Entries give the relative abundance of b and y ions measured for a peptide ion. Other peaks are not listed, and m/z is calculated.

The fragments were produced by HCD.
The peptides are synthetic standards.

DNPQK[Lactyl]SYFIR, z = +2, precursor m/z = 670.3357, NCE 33
175.119  28 = y1
230.077  17 = b2
288.203  7 = y2
327.130  4 = b3
435.271  18 = y3
443.245  1 = y6++
455.188  2 = b4
507.274  5 = y7++
555.801  100 = y8++
598.335  20 = y4
655.305  2 = b5
685.367  79 = y5
885.483  91 = y6
1013.541  45 = y7
1110.594  56 = y8

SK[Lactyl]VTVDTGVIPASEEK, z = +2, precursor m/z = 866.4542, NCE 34
147.113  4 = y1
276.155  3 = y2
288.155  69 = b2
387.224  25 = b3
405.198  2 = y3
488.271  6 = b4
492.230  10 = y4
563.267  2 = y5
573.288  4 = y11++
587.340  1 = b5
660.320  100 = y6
773.404  18 = y7
872.472  3 = y8
929.494  12 = y9
1030.542  12 = y10
1145.568  20 = y11
1244.637  9 = y12
1345.685  17 = y13
1444.753  6 = y14

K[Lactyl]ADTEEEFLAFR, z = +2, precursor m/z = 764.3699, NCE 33
175.119  25 = y1
272.160  30 = b2
322.187  13 = y2
387.187  33 = b3
393.224  21 = y3
488.235  5 = b4
506.309  8 = y4
653.377  22 = y5
782.420  21 = y6
911.462  37 = y7
1040.505  28 = y8
1141.552  41 = y9
1256.579  100 = y10
1327.616  45 = y11

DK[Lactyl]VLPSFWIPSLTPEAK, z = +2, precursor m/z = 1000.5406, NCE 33
147.113  10 = y1
218.150  8 = y2
316.150  100 = b2
415.219  67 = b3
444.245  31 = y4
528.303  6 = b4
545.293  10 = y5
842.462  69 = y8
955.546  12 = y9
1141.625  8 = y10
1472.778  28 = y13
1585.862  4 = y14

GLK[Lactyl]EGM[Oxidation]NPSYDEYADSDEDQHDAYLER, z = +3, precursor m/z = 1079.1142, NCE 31
171.113  14 = b2
175.119  19 = y1
304.162  4 = y2
371.229  77 = b3
417.246  21 = y3
452.220  8 = y7++
500.271  8 = b4
580.309  11 = y4
638.284  5 = y10++
651.346  26 = y5
704.328  2 = b6
739.313  12 = y12++
766.373  17 = y6
796.827  5 = y13++
818.371  21 = b7
832.345  24 = y14++
903.432  14 = y7
913.877  6 = y15++
915.424  1 = b8
923.378  5 = b16++
978.398  10 = y16++
1002.456  1 = b9
1031.490  18 = y8
1035.912  14 = y17++
1117.443  12 = y18++
1146.517  6 = y9
1160.959  1 = y19++
1209.486  100 = y20++
1235.485  3 = b21++
1266.507  24 = y21++
1275.560  4 = y10
1280.546  1 = b11
1328.517  4 = b23++
1340.025  1 = y22++
1368.536  12 = y23++
1390.587  3 = y11
1433.057  9 = y24++
1477.619  19 = y12
1663.683  24 = y14
1826.746  12 = y15
1955.789  1 = y16

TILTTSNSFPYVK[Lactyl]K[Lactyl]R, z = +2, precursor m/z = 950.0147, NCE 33
175.119  17 = y1
215.139  52 = b2
328.223  9 = b3
375.235  8 = y2
575.351  22 = y3
674.420  4 = y4
837.483  5 = y5
934.536  100 = y6
1081.604  30 = y7
1168.636  25 = y8
1282.679  22 = y9
1369.711  34 = y10
1470.759  23 = y11
1571.806  23 = y12
1684.891  6 = y13

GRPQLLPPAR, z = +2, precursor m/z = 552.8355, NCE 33
175.119  16 = y1
214.130  9 = b2
246.156  1 = y2
343.209  1 = y3
381.735  1 = b7++
439.241  2 = b4
440.262  8 = y4
446.274  5 = y8++
524.325  5 = y9++
552.325  4 = b5
553.346  100 = y5
665.409  10 = b6
666.430  6 = y6
794.488  1 = y7
891.541  11 = y8
930.552  5 = b9